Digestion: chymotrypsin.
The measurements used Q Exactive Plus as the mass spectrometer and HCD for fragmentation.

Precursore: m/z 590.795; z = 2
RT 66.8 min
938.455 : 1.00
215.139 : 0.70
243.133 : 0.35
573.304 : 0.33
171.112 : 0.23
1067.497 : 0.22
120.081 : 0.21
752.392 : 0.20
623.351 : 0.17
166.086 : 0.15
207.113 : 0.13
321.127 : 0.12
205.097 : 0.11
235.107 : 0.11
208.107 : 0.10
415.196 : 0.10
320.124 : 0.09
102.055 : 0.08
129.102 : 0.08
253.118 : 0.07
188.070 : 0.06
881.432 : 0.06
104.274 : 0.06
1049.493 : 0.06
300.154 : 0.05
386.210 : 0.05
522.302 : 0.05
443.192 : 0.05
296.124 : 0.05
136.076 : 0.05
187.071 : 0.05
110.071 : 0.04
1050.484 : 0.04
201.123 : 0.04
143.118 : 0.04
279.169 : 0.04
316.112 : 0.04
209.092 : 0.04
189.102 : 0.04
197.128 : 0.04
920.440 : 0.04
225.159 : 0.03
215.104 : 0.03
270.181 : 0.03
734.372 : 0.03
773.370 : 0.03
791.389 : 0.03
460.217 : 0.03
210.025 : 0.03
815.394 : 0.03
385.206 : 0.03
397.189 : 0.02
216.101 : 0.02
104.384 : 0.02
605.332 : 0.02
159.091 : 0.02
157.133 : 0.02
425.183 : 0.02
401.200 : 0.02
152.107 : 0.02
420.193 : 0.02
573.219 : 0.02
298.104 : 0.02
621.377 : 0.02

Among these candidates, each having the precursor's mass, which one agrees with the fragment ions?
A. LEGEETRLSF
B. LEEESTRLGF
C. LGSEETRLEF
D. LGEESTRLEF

A fits best.

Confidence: near certain
Fragment matches: 102.06 [Imm-E]; 120.08 [Imm-F]; 166.09 [y1]; 187.07 [internal EG]; 201.12 [internal LS]; 215.14 [a2]; 235.11 [y2-H2O]; 243.13 [b2]; 253.12 [y2]; 298.10 [internal EGE-H2O]; 300.15 [b3]; 316.11 [internal EGE]; 522.30 [y4]; 623.35 [y5]; 752.39 [y6]; 815.39 [b7]; 881.43 [y7]; 920.44 [y8-H2O]; 938.46 [y8]; 1049.49 [y9-H2O]; 1067.50 [y9]